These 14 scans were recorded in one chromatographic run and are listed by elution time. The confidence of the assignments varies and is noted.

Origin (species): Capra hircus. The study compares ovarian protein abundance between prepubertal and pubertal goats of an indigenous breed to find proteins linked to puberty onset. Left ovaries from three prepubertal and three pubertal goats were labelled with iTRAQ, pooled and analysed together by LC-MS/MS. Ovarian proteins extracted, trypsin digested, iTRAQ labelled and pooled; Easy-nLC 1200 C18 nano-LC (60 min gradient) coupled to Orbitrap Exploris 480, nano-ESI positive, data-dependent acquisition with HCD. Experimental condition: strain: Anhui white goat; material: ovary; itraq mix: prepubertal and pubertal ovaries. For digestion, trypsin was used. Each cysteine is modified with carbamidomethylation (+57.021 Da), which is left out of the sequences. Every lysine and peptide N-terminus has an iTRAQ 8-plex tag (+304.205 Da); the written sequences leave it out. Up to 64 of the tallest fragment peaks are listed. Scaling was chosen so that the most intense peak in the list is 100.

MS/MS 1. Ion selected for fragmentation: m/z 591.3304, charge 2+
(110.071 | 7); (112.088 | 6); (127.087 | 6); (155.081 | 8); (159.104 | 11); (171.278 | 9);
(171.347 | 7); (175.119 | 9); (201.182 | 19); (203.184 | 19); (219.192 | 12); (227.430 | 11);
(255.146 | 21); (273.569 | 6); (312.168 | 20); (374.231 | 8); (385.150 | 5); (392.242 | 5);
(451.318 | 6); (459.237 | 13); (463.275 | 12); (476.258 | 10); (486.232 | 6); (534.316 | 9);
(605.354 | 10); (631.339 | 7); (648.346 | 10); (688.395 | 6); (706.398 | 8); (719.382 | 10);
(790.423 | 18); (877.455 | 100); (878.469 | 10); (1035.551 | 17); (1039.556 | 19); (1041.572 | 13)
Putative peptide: SAAATFGPR
Chance of being right: 99%
Mods: only the fixed ones; Chemical formula: C45[13C]7H84N15[15N]O15; Calculated mass: 1180.6507 Da
Labelled peaks:
- y1, 175.119
- y4, 476.258
- y6, 648.346
- y7, 719.382
- y8, 790.423
- b1, 392.242
- b2, 463.275
- b3, 534.316
- b4, 605.354
- b5, 706.398
- y2-NH3, 255.146
- y3-NH3, 312.168
- y4-NH3, 459.237
- b5-H2O, 688.395
- R-NH3 immonium, 112.088

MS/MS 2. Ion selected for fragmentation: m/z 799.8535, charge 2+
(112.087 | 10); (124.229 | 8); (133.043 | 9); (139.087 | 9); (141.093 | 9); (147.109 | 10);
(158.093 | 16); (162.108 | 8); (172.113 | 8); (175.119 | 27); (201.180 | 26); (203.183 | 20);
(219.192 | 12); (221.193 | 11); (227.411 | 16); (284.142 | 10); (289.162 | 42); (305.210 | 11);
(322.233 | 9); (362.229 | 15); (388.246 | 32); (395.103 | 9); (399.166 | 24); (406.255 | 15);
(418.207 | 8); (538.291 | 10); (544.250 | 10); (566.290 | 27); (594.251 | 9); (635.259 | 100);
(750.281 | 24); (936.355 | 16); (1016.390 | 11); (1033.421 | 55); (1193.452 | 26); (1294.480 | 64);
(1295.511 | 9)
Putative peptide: TCPWDCGEGGR
Chance of being right: 99%
Mods: only the fixed ones; Chemical formula: C58[13C]7H99N20[15N]O22S2; Calculated mass: 1597.6920 Da
Labelled peaks:
- y1, 175.119
- y3, 289.162
- y4, 418.207
- y6, 635.259
- y7, 750.281
- y8, 936.355
- y9, 1033.421
- y10, 1193.452
- b1, 406.255
- b2, 566.290
- y1-NH3, 158.093
- y9-NH3, 1016.390
- a2, 538.291
- int. PW, 284.142
- int. PWD, 399.166
- R-NH3 immonium, 112.087
- C(cam) immonium, 133.043
- whole tag, 305.210

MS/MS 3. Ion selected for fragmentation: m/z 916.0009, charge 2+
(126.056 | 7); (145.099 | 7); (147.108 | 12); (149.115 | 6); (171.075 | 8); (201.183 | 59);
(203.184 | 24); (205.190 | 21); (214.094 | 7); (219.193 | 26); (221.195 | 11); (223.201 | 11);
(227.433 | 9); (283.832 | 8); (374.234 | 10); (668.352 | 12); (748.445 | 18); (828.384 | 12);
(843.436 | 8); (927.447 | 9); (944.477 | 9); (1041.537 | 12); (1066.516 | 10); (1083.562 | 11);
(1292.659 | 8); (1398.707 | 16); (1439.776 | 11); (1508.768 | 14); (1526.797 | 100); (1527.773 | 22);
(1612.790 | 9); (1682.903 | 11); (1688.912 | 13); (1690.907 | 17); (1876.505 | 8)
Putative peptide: SFECVRPEAK
Chance of being right: 90%
Mods: only the fixed ones; Chemical formula: C66[13C]14H131N21[15N]2O23S; Calculated mass: 1829.9919 Da
Labelled peaks:
- y4, 748.445
- y9, 1439.776
- b3, 668.352
- b4, 828.384
- b5, 927.447
- b6, 1083.562
- b6-NH3, 1066.516

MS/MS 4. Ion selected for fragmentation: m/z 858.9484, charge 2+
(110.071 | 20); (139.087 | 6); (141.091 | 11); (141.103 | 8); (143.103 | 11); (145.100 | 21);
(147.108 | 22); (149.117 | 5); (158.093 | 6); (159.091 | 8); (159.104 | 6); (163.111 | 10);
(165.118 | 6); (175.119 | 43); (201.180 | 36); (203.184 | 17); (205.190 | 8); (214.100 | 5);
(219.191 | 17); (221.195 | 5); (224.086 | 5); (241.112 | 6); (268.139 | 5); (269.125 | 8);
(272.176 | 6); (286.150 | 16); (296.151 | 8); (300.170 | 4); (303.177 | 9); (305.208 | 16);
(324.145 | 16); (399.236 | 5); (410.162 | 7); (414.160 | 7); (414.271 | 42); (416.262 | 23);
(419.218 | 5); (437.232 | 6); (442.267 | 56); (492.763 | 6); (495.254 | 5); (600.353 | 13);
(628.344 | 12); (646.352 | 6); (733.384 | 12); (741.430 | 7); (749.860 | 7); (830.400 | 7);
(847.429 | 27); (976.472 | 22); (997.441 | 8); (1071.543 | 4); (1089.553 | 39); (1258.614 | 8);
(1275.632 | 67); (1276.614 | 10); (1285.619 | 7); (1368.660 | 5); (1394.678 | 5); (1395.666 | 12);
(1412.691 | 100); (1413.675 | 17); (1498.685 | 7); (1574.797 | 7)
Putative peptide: HWLENSTEIQR
Chance of being right: 99%
Mods: only the fixed ones; Chemical formula: C68[13C]7H117N22[15N]O23; Calculated mass: 1715.8898 Da
Labelled peaks:
- y1, 175.119
- y2, 303.177
- y3, 416.262
- y5, 646.352
- y6, 733.384
- y7, 847.429
- y8, 976.472
- y9, 1089.553
- y10, 1275.632
- b1, 442.267
- b2, 628.344
- b3, 741.430
- b5²⁺, 492.763
- b6, 1071.543
- y1-NH3, 158.093
- y2-NH3, 286.150
- y3-NH3, 399.236
- y7-NH3, 830.400
- y10-NH3, 1258.614
- a1, 414.271
- a2, 600.353
- int. WL-CO, 272.176
- int. WL, 300.170
- H immonium, 110.071
- W immonium, 159.091

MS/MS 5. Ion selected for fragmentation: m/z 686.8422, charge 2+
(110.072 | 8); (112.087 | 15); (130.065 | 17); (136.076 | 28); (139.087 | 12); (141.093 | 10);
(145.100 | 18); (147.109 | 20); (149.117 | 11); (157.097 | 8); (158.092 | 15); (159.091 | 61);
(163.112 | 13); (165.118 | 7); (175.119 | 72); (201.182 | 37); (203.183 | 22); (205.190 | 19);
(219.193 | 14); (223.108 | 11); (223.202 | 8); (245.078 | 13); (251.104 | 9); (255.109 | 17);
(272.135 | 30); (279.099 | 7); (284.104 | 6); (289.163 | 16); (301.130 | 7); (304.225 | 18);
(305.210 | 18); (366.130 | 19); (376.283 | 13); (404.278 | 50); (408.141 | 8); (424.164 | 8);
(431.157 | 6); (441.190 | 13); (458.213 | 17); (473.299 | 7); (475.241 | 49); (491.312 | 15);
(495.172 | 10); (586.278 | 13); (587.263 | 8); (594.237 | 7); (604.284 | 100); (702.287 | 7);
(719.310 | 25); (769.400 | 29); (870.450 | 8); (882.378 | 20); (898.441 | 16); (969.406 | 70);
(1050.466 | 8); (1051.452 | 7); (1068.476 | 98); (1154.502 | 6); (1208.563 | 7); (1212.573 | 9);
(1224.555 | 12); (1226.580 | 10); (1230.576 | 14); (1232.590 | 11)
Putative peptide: VSYDEWNR
Chance of being right: 99%
Mods: only the fixed ones; Chemical formula: C54[13C]7H89N16[15N]O19; Calculated mass: 1371.6726 Da
Labelled peaks:
- y1, 175.119
- y2, 289.163
- y3, 475.241
- y4, 604.284
- y5, 719.310
- y6, 882.378
- y7, 969.406
- b1, 404.278
- b2, 491.312
- b4, 769.400
- b5, 898.441
- y1-NH3, 158.092
- y2-NH3, 272.135
- y3-NH3, 458.213
- y4-H2O, 586.278
- y4-NH3, 587.263
- y5-NH3, 702.287
- b2-H2O, 473.299
- a1, 376.283
- a5, 870.450
- int. SY-CO, 223.108
- int. DE, 245.078
- int. SY, 251.104
- int. YD, 279.099
- int. WN, 301.130
- int. SYD, 366.130
- int. YDE, 408.141
- int. DEW, 431.157
- int. SYDE, 495.172
- R-NH3 immonium, 112.087
- Y immonium, 136.076
- W immonium, 159.091

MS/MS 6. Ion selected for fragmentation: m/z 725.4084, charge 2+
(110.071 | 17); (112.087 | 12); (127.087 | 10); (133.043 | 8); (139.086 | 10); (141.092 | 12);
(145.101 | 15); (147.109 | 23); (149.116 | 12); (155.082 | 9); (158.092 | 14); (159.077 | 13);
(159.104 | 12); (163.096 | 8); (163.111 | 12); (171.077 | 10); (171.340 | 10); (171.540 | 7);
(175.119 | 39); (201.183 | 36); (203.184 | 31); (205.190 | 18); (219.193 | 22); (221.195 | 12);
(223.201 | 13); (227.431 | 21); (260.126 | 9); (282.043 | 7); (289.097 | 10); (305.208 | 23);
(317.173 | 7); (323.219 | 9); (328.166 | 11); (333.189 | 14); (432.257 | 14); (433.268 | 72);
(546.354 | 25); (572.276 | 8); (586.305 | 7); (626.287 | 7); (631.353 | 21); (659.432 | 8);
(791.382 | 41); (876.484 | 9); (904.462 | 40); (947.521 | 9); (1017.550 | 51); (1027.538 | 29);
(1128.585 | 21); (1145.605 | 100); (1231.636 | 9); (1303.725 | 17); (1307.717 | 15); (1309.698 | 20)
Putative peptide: QLLCGAAVGTR
Chance of being right: 99%
Mods: only the fixed ones; Chemical formula: C54[13C]7H108N19[15N]O18S; Calculated mass: 1448.8076 Da
Labelled peaks:
- y1, 175.119
- y3, 333.189
- y4, 432.257
- y7, 631.353
- y8, 791.382
- y9, 904.462
- y10, 1017.550
- b1, 433.268
- b2, 546.354
- b3, 659.432
- b5, 876.484
- b6, 947.521
- y1-NH3, 158.092
- int. CGA, 289.097
- R-NH3 immonium, 112.087
- C(cam) immonium, 133.043

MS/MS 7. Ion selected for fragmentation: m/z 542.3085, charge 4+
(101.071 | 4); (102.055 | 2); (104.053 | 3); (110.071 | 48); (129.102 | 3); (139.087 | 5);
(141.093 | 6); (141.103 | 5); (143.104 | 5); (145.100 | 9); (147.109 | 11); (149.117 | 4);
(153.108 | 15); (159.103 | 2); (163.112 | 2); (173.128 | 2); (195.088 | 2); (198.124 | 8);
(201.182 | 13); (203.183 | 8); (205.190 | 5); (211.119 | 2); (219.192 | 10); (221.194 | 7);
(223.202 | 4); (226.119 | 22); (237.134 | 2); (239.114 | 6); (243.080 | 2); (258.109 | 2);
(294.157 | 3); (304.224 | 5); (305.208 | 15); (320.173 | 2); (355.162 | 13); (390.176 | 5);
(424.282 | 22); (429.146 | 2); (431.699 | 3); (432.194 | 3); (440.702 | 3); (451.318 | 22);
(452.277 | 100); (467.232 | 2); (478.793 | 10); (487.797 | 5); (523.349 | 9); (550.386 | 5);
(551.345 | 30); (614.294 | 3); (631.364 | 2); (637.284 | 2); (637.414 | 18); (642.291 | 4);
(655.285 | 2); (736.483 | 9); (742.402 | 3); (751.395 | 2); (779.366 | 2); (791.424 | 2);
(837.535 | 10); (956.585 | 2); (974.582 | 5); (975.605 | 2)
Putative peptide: FVPQEMGVHTVSVK
Chance of being right: 99%
Mods: only the fixed ones; Chemical formula: C84[13C]14H160N24[15N]2O26S; Calculated mass: 2165.2128 Da
Labelled peaks:
- y1, 451.318
- y2, 550.386
- y3, 637.414
- y4, 736.483
- y5, 837.535
- y6, 974.582
- y6²⁺, 487.797
- y9²⁺, 631.364
- b1, 452.277
- b2, 551.345
- y6-H2O, 956.585
- y6-H2O²⁺, 478.793
- y11-NH3²⁺, 751.395
- a1, 424.282
- a2, 523.349
- int. PQ-CO, 198.124
- int. HT-CO, 211.119
- int. PQ, 226.119
- int. VH, 237.134
- int. HT, 239.114
- int. QE, 258.109
- int. GVH, 294.157
- int. PQE, 355.162
- int. PQEMGV, 642.291
- Q immonium, 101.071
- E immonium, 102.055
- M immonium, 104.053
- H immonium, 110.071
- whole tag, 305.208

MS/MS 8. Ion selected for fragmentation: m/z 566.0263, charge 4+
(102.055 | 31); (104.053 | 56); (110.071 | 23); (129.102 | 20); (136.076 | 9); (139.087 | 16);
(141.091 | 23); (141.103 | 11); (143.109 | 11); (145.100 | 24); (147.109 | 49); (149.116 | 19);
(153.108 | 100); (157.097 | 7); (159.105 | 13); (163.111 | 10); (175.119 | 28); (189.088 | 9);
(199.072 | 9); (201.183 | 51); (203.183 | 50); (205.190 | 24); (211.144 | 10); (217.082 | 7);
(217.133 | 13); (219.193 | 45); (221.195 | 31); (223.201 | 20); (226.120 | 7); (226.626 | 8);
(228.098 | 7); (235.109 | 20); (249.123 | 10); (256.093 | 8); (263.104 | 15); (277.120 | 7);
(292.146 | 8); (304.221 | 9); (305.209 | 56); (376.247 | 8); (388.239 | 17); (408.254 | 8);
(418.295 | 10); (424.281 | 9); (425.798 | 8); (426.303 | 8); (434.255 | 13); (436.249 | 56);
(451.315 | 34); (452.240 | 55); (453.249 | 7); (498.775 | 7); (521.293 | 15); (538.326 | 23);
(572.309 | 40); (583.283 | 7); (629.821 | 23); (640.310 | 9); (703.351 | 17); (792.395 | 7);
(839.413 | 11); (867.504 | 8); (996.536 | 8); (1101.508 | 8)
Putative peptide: M(+15.99)MGSEFDFEEMKR
Chance of being right: 60%
Lower-ranked matches: MM(+15.99)GSEFDFEEMKR (prob. 40%)
Labelled peaks under the best match:
- y1, 175.119
- y4, 867.504
- y4²⁺, 434.255
- y5, 996.536
- y5²⁺, 498.775
- y6²⁺, 572.309
- y7²⁺, 629.821
- y8²⁺, 703.351
- b1, 452.240
- b2, 583.283
- b3, 640.310
- E immonium, 102.055
- M immonium, 104.053

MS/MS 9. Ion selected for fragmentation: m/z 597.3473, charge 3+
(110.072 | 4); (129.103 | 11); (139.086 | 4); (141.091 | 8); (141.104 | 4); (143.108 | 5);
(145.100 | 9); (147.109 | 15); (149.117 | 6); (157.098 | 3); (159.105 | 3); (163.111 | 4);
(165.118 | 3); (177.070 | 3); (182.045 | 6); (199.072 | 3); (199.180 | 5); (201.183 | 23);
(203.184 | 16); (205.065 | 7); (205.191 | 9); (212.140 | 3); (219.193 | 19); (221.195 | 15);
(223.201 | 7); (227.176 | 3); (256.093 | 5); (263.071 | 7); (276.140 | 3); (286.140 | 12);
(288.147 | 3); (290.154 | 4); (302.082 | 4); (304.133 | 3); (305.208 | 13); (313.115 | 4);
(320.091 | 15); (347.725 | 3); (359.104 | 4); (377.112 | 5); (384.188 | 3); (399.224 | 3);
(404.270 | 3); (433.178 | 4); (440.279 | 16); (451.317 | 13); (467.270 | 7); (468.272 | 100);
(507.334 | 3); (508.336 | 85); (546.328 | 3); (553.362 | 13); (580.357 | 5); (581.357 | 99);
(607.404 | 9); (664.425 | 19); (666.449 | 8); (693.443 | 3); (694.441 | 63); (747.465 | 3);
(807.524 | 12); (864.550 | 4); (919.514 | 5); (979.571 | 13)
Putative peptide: YIIIGDM(+15.99)GVGK
Chance of being right: 99%
Mods: oxidation on M7; Chemical formula: C67[13C]14H136N18[15N]2O22S; Calculated mass: 1789.0269 Da
Labelled peaks:
- y1, 451.317
- y2, 508.336
- y3, 607.404
- y4, 664.425
- b1, 468.272
- b2, 581.357
- b3, 694.441
- b4, 807.524
- b5, 864.550
- b6, 979.571
- y5-CH4SO, 747.465
- y7-CH4SO, 919.514
- a1, 440.279
- a2, 553.362
- a3, 666.449
- int. GV-CO, 129.103
- int. GV, 157.098
- int. M(+15.99)G-CO, 177.070
- int. II-CO, 199.180
- int. M(+15.99)G, 205.065
- int. II, 227.176
- int. IGD, 286.140
- int. M(+15.99)GV, 304.133
- int. GDM(+15.99), 320.091
- int. GDM(+15.99)G, 377.112
- int. IIGD, 399.224
- whole tag, 305.208

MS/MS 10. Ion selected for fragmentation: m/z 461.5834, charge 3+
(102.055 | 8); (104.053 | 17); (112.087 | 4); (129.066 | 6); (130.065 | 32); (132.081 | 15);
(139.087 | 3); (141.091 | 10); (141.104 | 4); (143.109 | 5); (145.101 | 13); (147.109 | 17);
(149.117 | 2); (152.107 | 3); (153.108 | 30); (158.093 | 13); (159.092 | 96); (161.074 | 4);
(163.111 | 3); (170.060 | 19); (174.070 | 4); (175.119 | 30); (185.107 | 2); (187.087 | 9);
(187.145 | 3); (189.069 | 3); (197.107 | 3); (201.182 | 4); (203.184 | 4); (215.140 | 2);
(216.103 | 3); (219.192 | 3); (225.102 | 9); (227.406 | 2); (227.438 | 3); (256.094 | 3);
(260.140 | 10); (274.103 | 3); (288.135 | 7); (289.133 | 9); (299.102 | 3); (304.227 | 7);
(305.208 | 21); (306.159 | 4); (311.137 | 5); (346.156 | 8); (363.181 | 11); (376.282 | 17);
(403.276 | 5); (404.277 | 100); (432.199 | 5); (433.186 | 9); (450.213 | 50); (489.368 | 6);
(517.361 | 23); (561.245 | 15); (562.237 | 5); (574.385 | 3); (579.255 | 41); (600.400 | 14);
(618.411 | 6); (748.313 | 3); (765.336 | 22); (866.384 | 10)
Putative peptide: VLTWESGMR
Chance of being right: 99%
Mods: only the fixed ones; Chemical formula: C54[13C]7H99N16[15N]O17S; Calculated mass: 1381.7331 Da
Labelled peaks:
- y1, 175.119
- y2, 306.159
- y3, 363.181
- y4, 450.213
- y5, 579.255
- y6, 765.336
- y7, 866.384
- b1, 404.277
- b2, 517.361
- b3, 618.411
- y1-NH3, 158.093
- y2-NH3, 289.133
- y3-NH3, 346.156
- y4-H2O, 432.199
- y4-NH3, 433.186
- y5-H2O, 561.245
- y6-NH3, 748.313
- b3-H2O, 600.400
- a1, 376.282
- a2, 489.368
- int. GM-CO, 161.074
- int. LT-CO, 187.145
- int. GM, 189.069
- int. LT, 215.140
- int. ESG-H2O, 256.094
- int. TW-CO, 260.140
- int. ESG, 274.103
- int. TW, 288.135
- E immonium, 102.055
- M immonium, 104.053
- R-NH3 immonium, 112.087
- W immonium, 159.092

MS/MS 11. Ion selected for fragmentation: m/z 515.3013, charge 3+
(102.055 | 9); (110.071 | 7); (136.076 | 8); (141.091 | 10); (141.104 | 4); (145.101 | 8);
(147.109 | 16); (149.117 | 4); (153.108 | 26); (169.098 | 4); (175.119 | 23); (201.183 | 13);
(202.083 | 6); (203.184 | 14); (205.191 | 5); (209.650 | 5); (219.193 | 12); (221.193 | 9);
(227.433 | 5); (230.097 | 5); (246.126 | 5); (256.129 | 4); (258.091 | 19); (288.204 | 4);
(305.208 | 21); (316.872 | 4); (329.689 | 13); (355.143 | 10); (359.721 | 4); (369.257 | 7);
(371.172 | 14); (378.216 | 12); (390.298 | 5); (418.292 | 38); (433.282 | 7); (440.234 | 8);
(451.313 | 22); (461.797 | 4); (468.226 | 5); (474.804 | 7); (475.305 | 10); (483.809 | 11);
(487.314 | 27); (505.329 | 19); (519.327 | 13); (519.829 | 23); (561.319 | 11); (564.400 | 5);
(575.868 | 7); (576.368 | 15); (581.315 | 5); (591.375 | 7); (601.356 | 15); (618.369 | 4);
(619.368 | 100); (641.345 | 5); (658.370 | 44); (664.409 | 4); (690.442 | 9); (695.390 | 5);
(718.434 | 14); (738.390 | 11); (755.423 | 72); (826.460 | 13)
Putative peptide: LSNVAPPCILR
Chance of being right: 99%
Mods: only the fixed ones; Chemical formula: C61[13C]7H118N19[15N]O18S; Calculated mass: 1542.8859 Da
Labelled peaks:
- y1, 175.119
- y2, 288.204
- y4, 561.319
- y5, 658.370
- y5²⁺, 329.689
- y6, 755.423
- y6²⁺, 378.216
- y7, 826.460
- b1, 418.292
- b2, 505.329
- b3, 619.368
- b4, 718.434
- y5-NH3, 641.345
- y6-NH3, 738.390
- b2-H2O, 487.314
- b3-H2O, 601.356
- a1, 390.298
- a3, 591.375
- a4, 690.442
- int. AP, 169.098
- int. SN, 202.083
- int. PC-CO, 230.097
- int. PC, 258.091
- int. PPC, 355.143
- int. PCI, 371.172
- int. PPCI, 468.226
- int. PPCIL, 581.315

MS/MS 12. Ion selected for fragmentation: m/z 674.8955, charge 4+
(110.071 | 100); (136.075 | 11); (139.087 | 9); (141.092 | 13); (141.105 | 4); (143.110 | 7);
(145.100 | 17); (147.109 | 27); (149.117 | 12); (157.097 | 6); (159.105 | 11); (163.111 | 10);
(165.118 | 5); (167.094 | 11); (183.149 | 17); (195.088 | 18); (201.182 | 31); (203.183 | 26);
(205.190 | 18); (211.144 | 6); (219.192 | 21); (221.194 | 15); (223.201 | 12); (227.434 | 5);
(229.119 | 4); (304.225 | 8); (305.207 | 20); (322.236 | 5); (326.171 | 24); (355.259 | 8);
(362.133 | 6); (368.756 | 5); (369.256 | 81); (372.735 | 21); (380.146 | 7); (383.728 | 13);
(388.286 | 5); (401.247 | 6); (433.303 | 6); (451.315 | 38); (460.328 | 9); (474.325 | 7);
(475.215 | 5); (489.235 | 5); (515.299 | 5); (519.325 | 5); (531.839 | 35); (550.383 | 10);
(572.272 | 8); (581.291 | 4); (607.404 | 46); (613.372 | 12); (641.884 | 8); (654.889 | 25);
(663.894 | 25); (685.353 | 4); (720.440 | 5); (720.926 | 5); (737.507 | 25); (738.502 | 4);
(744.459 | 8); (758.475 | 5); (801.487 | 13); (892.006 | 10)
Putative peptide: KPIDYTILDDIGHGVK
Chance of being right: 99%
Mods: only the fixed ones; Chemical formula: C102[13C]21H202N29[15N]3O34; Calculated mass: 2695.5677 Da
Labelled peaks:
- y1, 451.315
- y2, 550.383
- y3, 607.404
- y4, 744.459
- y4²⁺, 372.735
- y5, 801.487
- y5²⁺, 401.247
- y7²⁺, 515.299
- b1, 737.507
- b1²⁺, 369.256
- b3²⁺, 474.325
- b4²⁺, 531.839
- b5²⁺, 613.372
- b6²⁺, 663.894
- b7²⁺, 720.440
- b10²⁺, 892.006
- y1-H2O, 433.303
- b6-H2O²⁺, 654.889
- int. GV, 157.097
- int. PI-CO, 183.149
- int. GH, 195.088
- int. PI, 211.144
- int. ID, 229.119
- int. PID, 326.171
- int. DYT-H2O, 362.133
- int. DYT, 380.146
- int. PIDY, 489.235
- H immonium, 110.071
- Y immonium, 136.075

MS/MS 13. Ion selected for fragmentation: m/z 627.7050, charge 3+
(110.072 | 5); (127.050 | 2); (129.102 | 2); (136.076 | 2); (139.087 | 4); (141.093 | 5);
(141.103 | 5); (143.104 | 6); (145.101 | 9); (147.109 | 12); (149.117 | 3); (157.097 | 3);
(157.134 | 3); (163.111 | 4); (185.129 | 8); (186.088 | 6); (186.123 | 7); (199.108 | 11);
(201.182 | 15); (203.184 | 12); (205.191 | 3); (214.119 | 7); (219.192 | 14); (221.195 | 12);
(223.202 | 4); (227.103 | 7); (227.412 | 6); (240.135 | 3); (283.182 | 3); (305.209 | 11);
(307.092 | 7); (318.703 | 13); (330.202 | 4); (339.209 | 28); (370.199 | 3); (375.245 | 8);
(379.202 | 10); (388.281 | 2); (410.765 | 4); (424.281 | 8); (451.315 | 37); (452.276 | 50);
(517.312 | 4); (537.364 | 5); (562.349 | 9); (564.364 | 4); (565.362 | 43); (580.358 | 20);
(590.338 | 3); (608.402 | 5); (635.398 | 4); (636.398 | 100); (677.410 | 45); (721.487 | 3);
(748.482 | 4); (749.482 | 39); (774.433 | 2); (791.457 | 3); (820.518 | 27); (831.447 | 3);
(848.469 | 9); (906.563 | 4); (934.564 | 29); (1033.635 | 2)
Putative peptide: FIALANVGNPEK
Chance of being right: 99%
Mods: only the fixed ones; Chemical formula: C72[13C]14H141N21[15N]2O23; Calculated mass: 1880.0981 Da
Labelled peaks:
- y1, 451.315
- y2, 580.358
- y3, 677.410
- y3²⁺, 339.209
- y4, 791.457
- y5, 848.469
- b1, 452.276
- b2, 565.362
- b3, 636.398
- b4, 749.482
- b5, 820.518
- b6, 934.564
- b7, 1033.635
- y2-H2O, 562.349
- y3-H2O²⁺, 330.202
- y4-NH3, 774.433
- y5-NH3, 831.447
- a1, 424.281
- a2, 537.364
- a3, 608.402
- a4, 721.487
- a6, 906.563
- int. VG-CO, 129.102
- int. VG, 157.097
- int. IA-CO, 157.134
- int. IA, 185.129
- int. AN, 186.088
- int. NV-CO, 186.123
- int. PE-CO, 199.108
- int. NV, 214.119
- int. PE, 227.103
- whole tag, 305.209

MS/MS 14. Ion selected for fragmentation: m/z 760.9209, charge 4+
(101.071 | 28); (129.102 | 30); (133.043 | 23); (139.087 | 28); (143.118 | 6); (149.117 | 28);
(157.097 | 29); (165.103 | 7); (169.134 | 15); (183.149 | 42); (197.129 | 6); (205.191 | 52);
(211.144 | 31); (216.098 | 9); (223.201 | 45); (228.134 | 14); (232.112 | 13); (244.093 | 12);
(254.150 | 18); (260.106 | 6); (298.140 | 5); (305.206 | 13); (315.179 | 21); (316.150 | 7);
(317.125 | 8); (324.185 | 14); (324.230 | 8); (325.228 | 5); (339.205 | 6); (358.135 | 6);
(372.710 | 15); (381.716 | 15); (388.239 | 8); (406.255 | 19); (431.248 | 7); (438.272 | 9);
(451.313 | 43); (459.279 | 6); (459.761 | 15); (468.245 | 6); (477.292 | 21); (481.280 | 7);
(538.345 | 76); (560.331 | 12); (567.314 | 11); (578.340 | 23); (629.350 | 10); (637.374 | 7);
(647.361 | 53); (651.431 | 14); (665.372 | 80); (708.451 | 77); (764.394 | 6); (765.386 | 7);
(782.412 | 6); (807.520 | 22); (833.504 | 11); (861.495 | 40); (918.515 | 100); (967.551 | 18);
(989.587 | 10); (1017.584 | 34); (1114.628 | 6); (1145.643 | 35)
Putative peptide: TATSPVGVQPILNENTFCVGLSK
Chance of being right: 99%
Mods: only the fixed ones; Chemical formula: C120[13C]14H222N34[15N]2O41S; Calculated mass: 3039.6524 Da
Labelled peaks:
- y1, 451.313
- y2, 538.345
- y3, 651.431
- y4, 708.451
- y5, 807.520
- y6, 967.551
- y7, 1114.628
- b1, 406.255
- b2, 477.292
- b3, 578.340
- b4, 665.372
- b6, 861.495
- b7, 918.515
- b8, 1017.584
- b9, 1145.643
- b2-H2O, 459.279
- b3-H2O, 560.331
- b4-H2O, 647.361
- a6, 833.504
- a8, 989.587
- int. VG-CO, 129.102
- int. VG, 157.097
- int. PV-CO, 169.134
- int. PI-CO, 183.149
- int. PV, 197.129
- int. PI, 211.144
- int. NT, 216.098
- int. VQ, 228.134
- int. CV-CO, 232.112
- int. NE, 244.093
- int. PVG, 254.150
- int. CV, 260.106
- int. CVG, 317.125
- int. NEN, 358.135
- int. VQPI, 438.272
- int. PILNE, 567.314
- Q immonium, 101.071
- C(cam) immonium, 133.043